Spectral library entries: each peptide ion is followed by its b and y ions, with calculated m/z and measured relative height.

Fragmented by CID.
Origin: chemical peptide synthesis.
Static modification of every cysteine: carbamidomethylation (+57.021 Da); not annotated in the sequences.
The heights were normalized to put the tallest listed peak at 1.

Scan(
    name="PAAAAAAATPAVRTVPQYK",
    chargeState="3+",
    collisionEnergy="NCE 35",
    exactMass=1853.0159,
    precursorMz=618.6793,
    peak_list={240.134: (0.210, "b3"), 310.176: (0.030, "y2"), 311.171: (0.170, "b4"), 368.205: (0.010, "y6^2"), 382.208: (0.250, "b5"), 438.235: (0.020, "y3"), 446.256: (0.030, "y7^2"), 453.246: (0.280, "b6"), 524.283: (0.530, "b7"), 531.309: (0.030, "y9^2"), 535.287: (0.090, "y4"), 560.317: (0.040, "b13^2"), 579.835: (0.210, "y10^2"), 595.320: (0.220, "b8"), 610.841: (0.180, "b14^2"), 630.359: (0.220, "y11^2"), 634.356: (0.020, "y5"), 660.375: (0.020, "b15^2"), 665.878: (0.280, "y12^2"), 696.367: (0.040, "b9"), 701.396: (0.730, "y13^2"), 708.902: (0.020, "b16^2"), 735.404: (0.020, "y6"), 736.915: (1.000, "y14^2"), 772.433: (0.780, "y15^2"), 793.420: (0.030, "b10"), 807.952: (0.460, "y16^2"), 843.470: (0.730, "y17^2"), 854.462: (0.080, "b18^2"), 864.457: (0.040, "b11"), 878.989: (0.250, "y18^2"), 963.526: (0.020, "b12"), 990.573: (0.020, "y8"), 1061.610: (0.020, "y9"), 1158.663: (0.020, "y10")}
)

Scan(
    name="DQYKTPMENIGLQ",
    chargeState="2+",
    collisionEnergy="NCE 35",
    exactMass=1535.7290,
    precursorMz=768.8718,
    peak_list={244.093: (0.100, "b2"), 260.160: (0.060, "y2"), 317.182: (0.170, "y3"), 407.156: (0.210, "b3"), 430.266: (0.130, "y4"), 535.251: (0.220, "b4"), 544.309: (0.190, "y5"), 554.242: (0.030, "b9^2"), 610.784: (0.050, "b10^2"), 636.299: (0.680, "b5"), 639.295: (0.290, "b11^2"), 647.329: (0.200, "y11^2"), 673.352: (0.160, "y6"), 695.837: (0.340, "b12^2"), 711.358: (0.050, "y12^2"), 733.352: (0.050, "b6"), 804.392: (0.030, "y7"), 864.392: (0.170, "b7"), 901.445: (1.000, "y8"), 993.435: (0.290, "b8"), 1002.492: (0.580, "y9"), 1107.478: (0.180, "b9"), 1130.587: (0.160, "y10"), 1220.562: (0.590, "b10"), 1277.583: (0.170, "b11"), 1293.651: (0.140, "y11"), 1390.667: (0.450, "b12")}
)

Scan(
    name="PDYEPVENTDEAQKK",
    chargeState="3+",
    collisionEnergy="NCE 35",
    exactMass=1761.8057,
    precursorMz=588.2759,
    peak_list={213.087: (0.090, "b2"), 275.208: (0.020, "y2"), 302.177: (0.050, "y5^2"), 359.690: (0.030, "y6^2"), 376.150: (0.060, "b3"), 403.266: (0.030, "y3"), 410.214: (0.030, "y7^2"), 467.235: (0.130, "y8^2"), 474.303: (0.070, "y4"), 505.193: (0.230, "b4"), 531.757: (0.090, "y9^2"), 602.246: (0.050, "b5"), 603.346: (0.090, "y5"), 629.817: (0.880, "y11^2"), 694.339: (0.120, "y12^2"), 701.314: (0.170, "b6"), 718.373: (0.130, "y6"), 775.870: (1.000, "y13^2"), 808.857: (0.130, "b14^2"), 819.421: (0.100, "y7"), 830.357: (0.090, "b7"), 833.384: (0.550, "y14^2"), 933.464: (0.090, "y8"), 944.400: (0.020, "b8"), 1045.447: (0.020, "b9"), 1062.506: (0.040, "y9"), 1160.474: (0.030, "b10"), 1161.575: (0.010, "y10"), 1258.627: (0.020, "y11")}
)

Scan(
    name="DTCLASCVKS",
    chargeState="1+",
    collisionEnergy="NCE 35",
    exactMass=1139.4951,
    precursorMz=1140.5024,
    peak_list={377.113: (0.040, "b3"), 490.197: (0.120, "b4"), 493.244: (0.140, "y4"), 561.234: (0.300, "b5"), 580.276: (0.340, "y5"), 648.266: (0.140, "b6"), 651.313: (0.180, "y6"), 764.397: (0.150, "y7"), 808.296: (0.190, "b7"), 907.365: (0.460, "b8"), 924.428: (0.190, "y8"), 1025.475: (1.000, "y9"), 1035.460: (0.190, "b9")}
)

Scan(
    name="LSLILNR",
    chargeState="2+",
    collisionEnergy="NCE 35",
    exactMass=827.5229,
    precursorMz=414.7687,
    peak_list={201.123: (0.476, "b2"), 289.162: (0.286, "y2"), 314.207: (0.738, "b3"), 358.227: (0.095, "y6^2"), 402.246: (1.000, "y3"), 427.292: (0.214, "b4"), 515.330: (0.524, "y4"), 540.376: (0.143, "b5"), 628.414: (0.738, "y5"), 715.446: (0.119, "y6")}
)

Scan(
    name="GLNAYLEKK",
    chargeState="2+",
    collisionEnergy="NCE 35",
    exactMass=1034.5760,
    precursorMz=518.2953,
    peak_list={147.113: (0.020, "y1"), 171.113: (0.100, "b2"), 275.208: (0.470, "y2"), 285.156: (0.130, "b3"), 356.193: (0.160, "b4"), 376.221: (0.010, "y6^2"), 404.250: (0.120, "y3"), 433.243: (1.000, "y7^2"), 445.243: (0.030, "b8^2"), 489.785: (0.100, "y8^2"), 632.340: (0.100, "b6"), 680.398: (0.590, "y5"), 751.435: (0.430, "y6"), 761.383: (0.320, "b7"), 865.478: (0.600, "y7"), 889.478: (0.050, "b8")}
)

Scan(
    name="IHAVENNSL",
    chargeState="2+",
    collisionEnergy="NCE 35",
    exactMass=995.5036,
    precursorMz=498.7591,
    peak_list={219.134: (0.089, "y2"), 251.150: (0.033, "b2"), 322.187: (0.022, "b3"), 333.177: (0.022, "y3"), 389.696: (0.067, "b7^2"), 421.256: (0.100, "b4"), 433.212: (1.000, "b8^2"), 442.217: (0.011, "y8^2"), 447.220: (0.056, "y4"), 550.298: (0.089, "b5"), 576.262: (0.056, "y5"), 664.341: (0.044, "b6"), 675.331: (0.011, "y6"), 746.368: (0.011, "y7"), 778.384: (0.167, "b7"), 865.416: (0.144, "b8")}
)

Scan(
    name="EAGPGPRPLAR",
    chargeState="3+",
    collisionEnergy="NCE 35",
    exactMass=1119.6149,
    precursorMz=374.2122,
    peak_list={228.650: (0.203, "y4^2"), 246.156: (0.016, "y2"), 306.701: (0.016, "y5^2"), 355.161: (1.000, "b4"), 359.240: (0.016, "y3"), 383.738: (0.937, "y7^2"), 432.264: (0.219, "y8^2"), 456.293: (0.593, "y4"), 460.775: (0.531, "y9^2")}
)

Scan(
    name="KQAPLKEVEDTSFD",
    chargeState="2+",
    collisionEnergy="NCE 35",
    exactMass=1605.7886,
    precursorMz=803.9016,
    peak_list={257.161: (0.020, "b2"), 281.113: (0.130, "y2"), 328.198: (0.170, "b3"), 368.145: (0.040, "y3"), 425.251: (0.010, "b4"), 469.193: (0.110, "y4"), 512.295: (0.020, "b9^2"), 538.335: (0.190, "b5"), 569.809: (0.080, "b10^2"), 584.220: (0.080, "y5"), 620.333: (0.110, "b11^2"), 640.306: (0.040, "y11^2"), 663.849: (0.330, "b12^2"), 666.430: (0.240, "b6"), 675.825: (0.010, "y12^2"), 713.262: (0.100, "y6"), 737.383: (1.000, "b13^2"), 739.854: (0.070, "y13^2"), 795.472: (0.250, "b7"), 812.331: (0.030, "y7"), 894.541: (0.370, "b8"), 941.373: (0.060, "y8"), 1023.583: (0.320, "b9"), 1069.468: (0.100, "y9"), 1138.610: (0.460, "b10"), 1182.552: (0.020, "y10"), 1239.658: (0.150, "b11"), 1279.605: (0.390, "y11"), 1326.690: (0.070, "b12"), 1350.642: (0.270, "y12"), 1478.701: (0.060, "y13")}
)

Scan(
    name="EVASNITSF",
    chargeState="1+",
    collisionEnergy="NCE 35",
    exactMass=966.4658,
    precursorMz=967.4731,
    peak_list={354.166: (0.058, "y3"), 467.250: (0.058, "y4"), 501.230: (0.101, "b5"), 581.293: (0.087, "y5"), 614.314: (1.000, "b6"), 668.325: (0.188, "y6"), 715.362: (0.623, "b7"), 739.362: (0.319, "y7"), 802.394: (0.783, "b8")}
)